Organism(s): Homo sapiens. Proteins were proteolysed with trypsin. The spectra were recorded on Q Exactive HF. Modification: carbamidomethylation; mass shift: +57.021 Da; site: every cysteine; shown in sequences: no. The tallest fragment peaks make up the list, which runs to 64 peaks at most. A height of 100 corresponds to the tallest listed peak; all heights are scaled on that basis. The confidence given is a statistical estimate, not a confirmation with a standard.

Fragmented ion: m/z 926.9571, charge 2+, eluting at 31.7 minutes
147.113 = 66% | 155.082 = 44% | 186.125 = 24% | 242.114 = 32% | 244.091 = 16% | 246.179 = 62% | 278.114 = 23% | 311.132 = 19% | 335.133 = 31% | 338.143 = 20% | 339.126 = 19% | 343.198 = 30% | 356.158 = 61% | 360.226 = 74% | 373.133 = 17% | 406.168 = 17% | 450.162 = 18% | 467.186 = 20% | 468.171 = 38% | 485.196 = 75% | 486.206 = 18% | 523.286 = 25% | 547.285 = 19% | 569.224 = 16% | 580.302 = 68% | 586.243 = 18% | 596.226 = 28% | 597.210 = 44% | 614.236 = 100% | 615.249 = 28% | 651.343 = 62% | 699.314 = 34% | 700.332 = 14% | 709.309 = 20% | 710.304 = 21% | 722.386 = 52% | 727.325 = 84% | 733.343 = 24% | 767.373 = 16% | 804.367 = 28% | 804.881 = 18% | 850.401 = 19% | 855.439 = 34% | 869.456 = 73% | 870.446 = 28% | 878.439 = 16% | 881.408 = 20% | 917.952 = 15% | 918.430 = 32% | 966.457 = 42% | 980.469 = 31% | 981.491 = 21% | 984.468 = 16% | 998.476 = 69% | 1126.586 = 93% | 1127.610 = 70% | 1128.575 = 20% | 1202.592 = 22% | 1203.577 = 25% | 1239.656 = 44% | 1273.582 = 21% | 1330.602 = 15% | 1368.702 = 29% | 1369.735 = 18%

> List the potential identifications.
  PGSNEEIKEFAAGYNVK [0.99]

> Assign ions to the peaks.
147.113 y1
246.179 y2
360.226 y3
523.286 y4
580.302 y5
651.343 y6
722.386 y7
869.456 y8
998.476 y9
1126.586 y10
1239.656 y11
1368.702 y12
878.439 y16++
155.082 b2
242.114 b3
356.158 b4
485.196 b5
614.236 b6
727.325 b7
984.468 b9
1202.592 b11
1273.582 b12
1330.602 b13
804.367 b15++
343.198 y3-NH3
980.469 y9-H2O
338.143 b4-H2O
339.126 b4-NH3
467.186 b5-H2O
468.171 b5-NH3
596.226 b6-H2O
597.210 b6-NH3
709.309 b7-H2O
710.304 b7-NH3
966.457 b9-H2O
586.243 a6
917.952 precursor-H2O++
918.430 precursor-NH3++
244.091 internal-NE
278.114 internal-YN
335.133 internal-GYN
373.133 internal-NEE
406.168 internal-AGYN

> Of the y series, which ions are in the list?
y1, y2, y3, y4, y5, y6, y7, y8, y9, y10, y11, y12 and y16.

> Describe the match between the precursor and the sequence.
Theoretical m/z = 926.9574, thus error = -0.3 ppm.

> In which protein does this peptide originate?
Phospholipid hydroperoxide glutathione peroxidase GPX4 (GPX4, P36969), residues 110 to 126.